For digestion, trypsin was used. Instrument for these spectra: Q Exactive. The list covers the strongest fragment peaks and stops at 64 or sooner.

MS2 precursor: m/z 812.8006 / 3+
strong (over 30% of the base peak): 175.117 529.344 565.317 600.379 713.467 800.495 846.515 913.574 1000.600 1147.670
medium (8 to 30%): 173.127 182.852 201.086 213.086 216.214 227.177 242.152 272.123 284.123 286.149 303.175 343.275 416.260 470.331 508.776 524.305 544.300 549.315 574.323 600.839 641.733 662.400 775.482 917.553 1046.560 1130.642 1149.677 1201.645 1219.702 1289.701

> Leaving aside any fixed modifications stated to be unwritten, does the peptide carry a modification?
No, none to report.

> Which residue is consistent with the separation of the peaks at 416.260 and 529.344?
Peak-to-peak difference 113.084; matches leucine or isoleucine (L/I), residue mass 113.084.

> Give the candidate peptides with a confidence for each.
{"LALNHLIAAETAAFSLSLALIQR": 0.99}

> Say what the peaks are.
ion	m/z
y1+	175.117
internal-AE	201.086
internal-AAE	272.123
y2-NH3+	286.149
y2+	303.175
y3+	416.260
y4+	529.344
b5+	549.315
b11-H2O++	565.317
b11++	574.323
y5+	600.379
b12-H2O++	600.839
b6+	662.400
y6+	713.467
b7+	775.482
y7+	800.495
b8+	846.515
y8+	913.574
b9+	917.553
y9+	1000.600
y10-NH3+	1130.642
y10+	1147.670
b12-NH3+	1201.645
b13+	1289.701